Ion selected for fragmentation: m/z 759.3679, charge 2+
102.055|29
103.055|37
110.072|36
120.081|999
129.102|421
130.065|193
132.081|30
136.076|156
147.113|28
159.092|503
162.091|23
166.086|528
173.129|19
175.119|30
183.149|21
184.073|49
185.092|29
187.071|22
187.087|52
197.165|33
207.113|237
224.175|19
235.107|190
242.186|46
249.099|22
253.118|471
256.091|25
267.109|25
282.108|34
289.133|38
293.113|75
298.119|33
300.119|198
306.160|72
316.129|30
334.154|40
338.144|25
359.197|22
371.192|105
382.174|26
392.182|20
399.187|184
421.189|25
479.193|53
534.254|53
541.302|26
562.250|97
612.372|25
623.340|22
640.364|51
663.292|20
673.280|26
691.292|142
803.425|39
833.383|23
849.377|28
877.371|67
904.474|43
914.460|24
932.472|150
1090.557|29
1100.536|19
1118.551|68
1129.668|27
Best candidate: KLPSDVYEWFSF
Assignment confidence: 99%
PTMs: none
Elemental formula: C75H100N14O20
Explained intensity: 72%
From protein: 5-methyltetrahydropteroyltriglutamate--homocysteine S-methyltransferase (met-8, Q1K5P6)
Protein positions: 345-356
Protein's organism: Neurospora crassa
Neutral mass: 1516.721 Da
Peptide ends: one end was not made by the enzyme
Ions assigned:
immonium E 102.055
immonium F 120.081
immonium Y 136.076
immonium W 159.092
y(1) 166.086
internal PS 185.092
b(2)-H2O 224.175
y(2)-H2O 235.107
b(2) 242.186
y(2) 253.118
internal PSD-H2O 282.108
internal YE 293.113
internal EW-H2O 298.119
internal PSD 300.119
internal WF-CO 306.160
internal EW 316.129
internal WF 334.154
y(3)-H2O 382.174
internal VYE 392.182
internal PSDV 399.187
internal WFS 421.189
internal YEW 479.193
b(5) 541.302
internal PSDVY 562.250
a(6) 612.372
b(6)-NH3 623.340
b(6) 640.364
internal PSDVYE 691.292
b(7) 803.425
a(8) 904.474
b(8)-H2O 914.460
b(8) 932.472
a(9) 1090.557
b(9)-H2O 1100.536
b(9) 1118.551

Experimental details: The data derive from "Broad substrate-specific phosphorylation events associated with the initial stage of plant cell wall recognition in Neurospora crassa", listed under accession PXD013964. The sample was taken from Neurospora crassa. Sample details: strain: FGSC 2489; genotype: wild type; medium: Vogel's salts, pre-grown on 2% sucrose; treatment: glucomannodextrins; dose: 2 mM; time: 2 minute. enzyme=trypsin. The instrument in this experiment was Q Exactive.